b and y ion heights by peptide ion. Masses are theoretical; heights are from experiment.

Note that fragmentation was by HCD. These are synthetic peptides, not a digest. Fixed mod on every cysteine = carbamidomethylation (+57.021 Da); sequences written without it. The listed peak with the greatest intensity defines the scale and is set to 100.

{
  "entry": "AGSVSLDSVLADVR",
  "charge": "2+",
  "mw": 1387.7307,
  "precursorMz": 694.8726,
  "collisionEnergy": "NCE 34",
  "productMz": [129.066, 175.119, 216.098, 274.187, 315.166, 389.214, 402.198, 460.251, 573.336, 672.404, 759.436, 874.463, 987.547, 1074.579, 1173.647],
  "I": [4, 13, 27, 100, 4, 8, 4, 11, 23, 11, 38, 51, 26, 62, 3],
  "ion": ["b2", "y1", "b3", "y2", "b4", "y3", "b5", "y4", "y5", "y6", "y7", "y8", "y9", "y10", "y11"]
}

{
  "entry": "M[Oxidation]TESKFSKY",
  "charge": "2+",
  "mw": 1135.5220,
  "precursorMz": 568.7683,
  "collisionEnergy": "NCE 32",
  "productMz": [182.081, 249.090, 310.176, 378.133, 397.208, 444.727, 478.231, 495.251, 544.277, 672.372, 740.328, 759.404, 827.360, 888.446, 955.455, 989.494],
  "I": [62, 74, 45, 17, 36, 6, 25, 13, 49, 18, 16, 62, 19, 100, 13, 43],
  "ion": ["y1", "b2", "y2", "b3", "y3", "y7²⁺", "b8²⁺", "y8²⁺", "y4", "y5", "b6", "y6", "b7", "y7", "b8", "y8"]
}

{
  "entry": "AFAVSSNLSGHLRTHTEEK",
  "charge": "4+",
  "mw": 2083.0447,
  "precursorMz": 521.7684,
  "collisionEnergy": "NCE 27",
  "productMz": [147.113, 219.113, 276.155, 290.150, 389.218, 405.198, 432.221, 469.916, 506.246, 507.930, 536.941, 565.952, 575.802, 598.975, 604.313, 622.654, 647.829, 671.676, 704.371, 761.392, 804.908, 840.434, 848.424, 897.958],
  "I": [4, 37, 6, 17, 2, 1, 1, 1, 2, 3, 7, 35, 2, 24, 6, 24, 29, 2, 13, 21, 23, 7, 100, 3],
  "ion": ["y1", "b2", "y2", "b3", "b4", "y3", "y11³⁺", "y12³⁺", "y4", "y13³⁺", "y14³⁺", "y15³⁺", "y9²⁺", "y16³⁺", "y10²⁺", "y17³⁺", "y11²⁺", "y18³⁺", "y12²⁺", "y13²⁺", "y14²⁺", "b16²⁺", "y15²⁺", "y16²⁺"]
}

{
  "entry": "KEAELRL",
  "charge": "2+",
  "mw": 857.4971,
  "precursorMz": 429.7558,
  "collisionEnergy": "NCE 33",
  "productMz": [132.102, 258.145, 288.203, 329.182, 364.208, 401.287, 458.225, 530.330, 601.367, 730.409],
  "I": [1, 4, 8, 1, 3, 28, 2, 10, 82, 100],
  "ion": ["y1", "b2", "y2", "b3", "b6²⁺", "y3", "b4", "y4", "y5", "y6"]
}

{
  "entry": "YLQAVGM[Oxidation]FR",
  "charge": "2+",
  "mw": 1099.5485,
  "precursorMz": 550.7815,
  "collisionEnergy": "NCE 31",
  "productMz": [175.119, 263.626, 277.155, 313.160, 322.187, 405.213, 412.708, 469.223, 476.250, 526.244, 575.319, 625.313, 632.340, 696.350, 824.408, 937.492],
  "I": [7, 2, 41, 12, 11, 31, 5, 7, 15, 95, 2, 63, 61, 100, 89, 6],
  "ion": ["y1", "y4²⁺", "b2", "y5²⁺", "y2", "b3", "y7²⁺", "y3", "b4", "y4", "b5", "y5", "b6", "y6", "y7", "y8"]
}

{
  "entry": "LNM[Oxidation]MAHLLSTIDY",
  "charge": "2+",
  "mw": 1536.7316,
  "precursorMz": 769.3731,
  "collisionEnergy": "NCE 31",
  "productMz": [182.081, 228.134, 297.108, 357.657, 375.170, 410.192, 414.199, 470.741, 506.210, 514.257, 564.781, 577.247, 678.836, 714.306, 827.390, 940.474, 961.499, 1027.506, 1128.554, 1241.638, 1310.612, 1356.665],
  "I": [89, 37, 100, 4, 8, 8, 20, 20, 3, 8, 5, 8, 7, 25, 53, 61, 4, 20, 19, 6, 3, 13],
  "ion": ["y1", "b2", "y2", "b6²⁺", "b3", "y3", "b7²⁺", "b8²⁺", "b4", "b9²⁺", "b10²⁺", "b5", "b12²⁺", "b6", "b7", "b8", "y8", "b9", "b10", "b11", "y11", "b12"]
}

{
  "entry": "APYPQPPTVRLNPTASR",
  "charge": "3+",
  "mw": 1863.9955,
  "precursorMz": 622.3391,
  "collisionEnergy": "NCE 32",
  "productMz": [169.097, 175.119, 332.160, 531.289, 557.272, 606.346, 654.873, 718.902, 758.416, 767.428, 848.960, 897.487],
  "I": [21, 2, 7, 2, 2, 9, 91, 10, 2, 100, 24, 2],
  "ion": ["b2", "y1", "b3", "y5", "b5", "y11²⁺", "y12²⁺", "y13²⁺", "y7", "y14²⁺", "y15²⁺", "y16²⁺"]
}

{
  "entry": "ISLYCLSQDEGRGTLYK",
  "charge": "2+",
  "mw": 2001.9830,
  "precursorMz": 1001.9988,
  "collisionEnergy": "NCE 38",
  "productMz": [147.113, 201.123, 310.176, 314.207, 423.260, 477.271, 524.308, 581.329, 637.301, 763.867, 794.452, 923.495, 945.457, 1038.521, 1166.580, 1253.612, 1366.696, 1526.727, 1689.790],
  "I": [27, 56, 29, 15, 6, 5, 5, 7, 5, 7, 34, 69, 5, 31, 21, 100, 45, 39, 7],
  "ion": ["y1", "b2", "y2", "b3", "y3", "b4", "y4", "y5", "b5", "y13²⁺", "y7", "y8", "y16²⁺", "y9", "y10", "y11", "y12", "y13", "y14"]
}

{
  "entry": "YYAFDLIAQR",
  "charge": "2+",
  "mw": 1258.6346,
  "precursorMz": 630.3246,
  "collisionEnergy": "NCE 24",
  "productMz": [175.119, 303.178, 327.134, 374.215, 398.171, 487.299, 545.239, 548.793, 600.383, 660.266, 715.410, 773.350, 862.478, 886.435, 933.515, 1096.579],
  "I": [4, 5, 55, 20, 28, 16, 2, 3, 14, 3, 31, 3, 44, 2, 100, 8],
  "ion": ["y1", "y2", "b2", "y3", "b3", "y4", "b4", "y9²⁺", "y5", "b5", "y6", "b6", "y7", "b7", "y8", "y9"]
}

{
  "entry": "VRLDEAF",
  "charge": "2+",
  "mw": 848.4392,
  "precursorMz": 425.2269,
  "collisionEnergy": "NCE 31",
  "productMz": [166.086, 237.123, 256.177, 307.169, 484.288, 613.330, 684.367],
  "I": [86, 7, 5, 1, 50, 100, 39],
  "ion": ["y1", "y2", "b2", "b5²⁺", "b4", "b5", "b6"]
}

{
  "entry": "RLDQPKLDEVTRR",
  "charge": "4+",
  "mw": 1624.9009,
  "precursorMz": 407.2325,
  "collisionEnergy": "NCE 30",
  "productMz": [175.119, 266.172, 270.192, 305.669, 330.693, 339.533, 371.884, 385.219, 388.206, 414.570, 426.259, 432.268, 444.749, 483.772, 490.607, 508.796, 513.278, 548.293, 557.322, 610.331, 621.352, 678.865],
  "I": [15, 20, 7, 2, 40, 2, 29, 77, 20, 4, 4, 4, 100, 13, 11, 39, 54, 5, 37, 3, 2, 4],
  "ion": ["y1", "y4²⁺", "b2", "b5²⁺", "y5²⁺", "y8³⁺", "y9³⁺", "b3", "y6²⁺", "y10³⁺", "b7²⁺", "y3", "y7²⁺", "b8²⁺", "y12³⁺", "y8²⁺", "b4", "b9²⁺", "y9²⁺", "b5", "y10²⁺", "y11²⁺"]
}

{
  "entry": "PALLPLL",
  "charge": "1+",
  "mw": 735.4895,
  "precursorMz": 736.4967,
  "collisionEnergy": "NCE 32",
  "productMz": [169.097, 245.186, 282.181, 342.239, 395.265, 455.323, 492.318, 605.402],
  "I": [29, 9, 100, 43, 24, 13, 13, 7],
  "ion": ["b2", "y2", "b3", "y3", "b4", "y4", "b5", "b6"]
}